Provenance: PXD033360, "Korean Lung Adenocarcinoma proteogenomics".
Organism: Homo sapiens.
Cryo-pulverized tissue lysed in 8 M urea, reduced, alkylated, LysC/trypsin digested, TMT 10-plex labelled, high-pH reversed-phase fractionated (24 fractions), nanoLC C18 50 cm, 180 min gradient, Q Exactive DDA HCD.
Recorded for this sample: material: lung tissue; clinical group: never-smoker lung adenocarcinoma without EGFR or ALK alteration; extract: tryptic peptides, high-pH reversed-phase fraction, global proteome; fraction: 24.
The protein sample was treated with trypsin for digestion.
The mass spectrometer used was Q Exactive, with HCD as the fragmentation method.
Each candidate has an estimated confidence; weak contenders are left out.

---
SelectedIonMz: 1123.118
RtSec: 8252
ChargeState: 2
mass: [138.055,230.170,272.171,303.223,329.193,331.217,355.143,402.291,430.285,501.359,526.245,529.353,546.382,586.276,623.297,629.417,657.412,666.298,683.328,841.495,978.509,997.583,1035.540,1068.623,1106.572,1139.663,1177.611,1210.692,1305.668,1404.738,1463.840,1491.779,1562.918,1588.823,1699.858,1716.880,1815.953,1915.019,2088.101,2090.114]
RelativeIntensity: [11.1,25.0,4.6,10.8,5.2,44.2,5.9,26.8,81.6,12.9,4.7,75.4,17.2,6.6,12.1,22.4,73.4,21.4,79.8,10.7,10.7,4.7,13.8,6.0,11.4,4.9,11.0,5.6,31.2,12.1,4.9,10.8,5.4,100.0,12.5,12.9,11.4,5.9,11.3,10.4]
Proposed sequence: [+229.1629]-TVVQPSVGAAAGPVVPPC[+57.0215]PGR (99%)
Theoretical neutral mass: 2244.2252 Da
Cleavages seen: 16 of 20
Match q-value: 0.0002
Protein match: Alpha-2-HS-glycoprotein (AHSG, P02765)
Organism: Homo sapiens
Precursor neutral mass: 2244.221 Da
Order taken from the database: P13-V14, P17-C18, P19-R21
Peak identities: 329.193 [y3], 586.276 [y5], 683.328 [y6], 978.509 [y9], 1035.540 [y10], 1106.572 [y11], 1177.611 [y12], 1305.668 [y14], 1404.738 [y15], 1491.779 [y16], 1588.823 [y17], 1716.880 [y18], 1815.953 [y19], 1915.019 [y20], 331.217 [b1], 430.285 [b2], 529.353 [b3], 657.412 [b4], 841.495 [b6], 997.583 [b8], 1068.623 [b9], 1139.663 [b10], 1210.692 [b11], 1463.840 [b14], 1562.918 [b15], 666.298 [y6-NH3], 1699.858 [y18-NH3], 303.223 [a1], 402.291 [a2], 501.359 [a3], 629.417 [a4], 355.143 [internal PPC[+57.0215]], 230.170 [tag ion]